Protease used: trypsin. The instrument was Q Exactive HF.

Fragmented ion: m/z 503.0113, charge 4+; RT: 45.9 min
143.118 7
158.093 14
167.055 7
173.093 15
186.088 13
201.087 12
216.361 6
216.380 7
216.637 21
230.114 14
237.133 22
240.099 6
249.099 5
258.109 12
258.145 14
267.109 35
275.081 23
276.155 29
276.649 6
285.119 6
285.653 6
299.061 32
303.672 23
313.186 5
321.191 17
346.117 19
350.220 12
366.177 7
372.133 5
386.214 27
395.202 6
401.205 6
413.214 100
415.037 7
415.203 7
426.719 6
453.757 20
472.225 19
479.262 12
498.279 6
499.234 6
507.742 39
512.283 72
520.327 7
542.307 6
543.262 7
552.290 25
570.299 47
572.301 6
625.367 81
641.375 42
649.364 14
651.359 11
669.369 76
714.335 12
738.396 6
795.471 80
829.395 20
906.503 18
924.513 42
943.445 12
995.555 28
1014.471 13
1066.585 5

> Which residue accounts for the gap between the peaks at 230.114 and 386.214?
Here the gap is 156.100, a match for arginine (R) with its residue mass of 156.101.

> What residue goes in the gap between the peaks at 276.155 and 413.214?
That is a gap of 137.059, so it matches histidine (H) (residue mass 137.059).

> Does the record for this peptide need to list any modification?
Yes, it carries carbamidomethylation on C7.

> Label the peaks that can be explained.
| m/z | ion |
|---|---|
| 276.155 | y2 +EK |
| 413.214 | y3 +H |
| 512.283 | y4 +V |
| 625.367 | y5 +L |
| 313.186 | y5++ |
| 795.471 | y7 +GL |
| 924.513 | y8 +E |
| 995.555 | y9 +A |
| 498.279 | y9++ |
| 1066.585 | y10 +A |
| 230.114 | b2 +TQ |
| 386.214 | b3 +R |
| 570.299 | b5 +PS |
| 285.653 | b5++ |
| 669.369 | b6 +V |
| 829.395 | b7 +C[+57.0215] |
| 415.203 | b7++ |
| 943.445 | b8 +N |
| 472.225 | b8++ |
| 1014.471 | b9 +A |
| 507.742 | b9++ |
| 543.262 | b10++ +A |
| 258.145 | y2-H2O |
| 395.202 | y3-H2O |
| 906.503 | y8-H2O |
| 453.757 | y8-H2O++ |
| 552.290 | b5-H2O |
| 276.649 | b5-H2O++ |
| 651.359 | b6-H2O |
| 499.234 | b9-NH3++ |
| 542.307 | a5 |
| 641.375 | a6 |
| 158.093 | internal-NA-CO |
| 173.093 | internal-AE-CO |
| 186.088 | internal-NA |
| 201.087 | internal-AE |
| 237.133 | internal-VH |
| 240.099 | internal-AEG-H2O |
| 249.099 | internal-HE-H2O |
| 258.109 | internal-AEG |
| 267.109 | internal-HE |
| 275.081 | internal-C[+57.0215]N |
| 346.117 | internal-C[+57.0215]NA |
| 350.220 | internal-LVH |
| 366.177 | internal-VHE |
| 479.262 | internal-LVHE |

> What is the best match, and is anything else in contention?
TQRPSVC[+57.0215]NAAEGLLVHEK [near certain]

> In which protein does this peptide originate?
Gamma-glutamyl phosphate reductase (proA, Q8DVM9), residues 249 to 266.

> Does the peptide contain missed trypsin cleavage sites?
None present.